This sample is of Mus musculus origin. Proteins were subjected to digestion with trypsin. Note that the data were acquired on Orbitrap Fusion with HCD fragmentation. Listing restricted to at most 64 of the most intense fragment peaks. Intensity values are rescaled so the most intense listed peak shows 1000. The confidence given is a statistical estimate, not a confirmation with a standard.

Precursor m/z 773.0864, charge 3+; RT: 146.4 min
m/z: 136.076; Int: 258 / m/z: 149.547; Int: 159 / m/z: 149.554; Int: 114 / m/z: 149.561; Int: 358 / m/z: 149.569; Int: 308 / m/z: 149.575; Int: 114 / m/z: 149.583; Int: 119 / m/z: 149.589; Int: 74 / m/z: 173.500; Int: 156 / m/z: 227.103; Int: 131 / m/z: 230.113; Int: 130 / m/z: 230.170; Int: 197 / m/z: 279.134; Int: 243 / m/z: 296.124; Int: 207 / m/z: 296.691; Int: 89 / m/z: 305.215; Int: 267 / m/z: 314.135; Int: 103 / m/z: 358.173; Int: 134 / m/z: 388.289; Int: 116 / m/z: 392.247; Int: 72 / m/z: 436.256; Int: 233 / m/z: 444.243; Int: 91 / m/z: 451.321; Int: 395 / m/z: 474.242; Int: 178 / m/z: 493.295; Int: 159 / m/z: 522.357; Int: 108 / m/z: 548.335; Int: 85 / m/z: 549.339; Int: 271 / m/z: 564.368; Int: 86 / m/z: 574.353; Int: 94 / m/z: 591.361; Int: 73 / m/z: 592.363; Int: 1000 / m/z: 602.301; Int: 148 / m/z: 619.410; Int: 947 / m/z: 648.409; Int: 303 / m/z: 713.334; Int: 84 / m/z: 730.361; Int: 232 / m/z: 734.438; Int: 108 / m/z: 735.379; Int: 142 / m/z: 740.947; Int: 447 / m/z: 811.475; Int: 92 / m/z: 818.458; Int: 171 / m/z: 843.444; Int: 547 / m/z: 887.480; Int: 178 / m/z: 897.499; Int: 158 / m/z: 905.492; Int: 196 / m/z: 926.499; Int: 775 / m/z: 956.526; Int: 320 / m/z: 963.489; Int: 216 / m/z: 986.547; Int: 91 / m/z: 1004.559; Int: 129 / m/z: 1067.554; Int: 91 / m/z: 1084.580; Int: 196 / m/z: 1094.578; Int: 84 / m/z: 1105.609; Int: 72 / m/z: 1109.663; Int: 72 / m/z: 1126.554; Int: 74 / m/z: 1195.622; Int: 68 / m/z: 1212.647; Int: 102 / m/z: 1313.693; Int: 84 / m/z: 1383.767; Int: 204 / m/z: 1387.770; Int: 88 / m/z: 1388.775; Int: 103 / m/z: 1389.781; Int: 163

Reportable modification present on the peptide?
Yes, this peptide carries a TMTpro tag on the N-terminus.

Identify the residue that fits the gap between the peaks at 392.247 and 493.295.
The observed gap, 101.048, agrees with the residue mass of threonine (T), 101.048.

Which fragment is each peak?
296.124 (int. PES-H2O); 305.215 (intact tag); 314.135 (int. PES); 358.173 (int. TQQ); 392.247 (b1); 474.242 (y4); 493.295 (b2); 564.368 (a3); 574.353 (b3-H2O); 592.363 (b3); 602.301 (y5); 713.334 (y6-NH3); 730.361 (y6); 818.458 (b5); 843.444 (y7); 887.480 (b6-H2O); 905.492 (b6); 956.526 (y8); 986.547 (b7-H2O); 1004.559 (b7); 1067.554 (y9-NH3); 1084.580 (y9); 1105.609 (b8); 1195.622 (y10-NH3); 1212.647 (y10); 1313.693 (y11)

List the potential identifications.
[TMTpro]-STVPESVTQQILQQNQGR
Estimated probability: 99%
Close rivals: -
Further peaks fit a co-eluting peptide: [TMTpro]-MLVYDPAK[TMTpro] (2+), giving 451.321 (y1); 522.357 (y2); 549.339 (b2); 619.410 (y3); 648.409 (b3); 734.438 (y4); 811.475 (b4); 897.499 (y5); 926.499 (b5)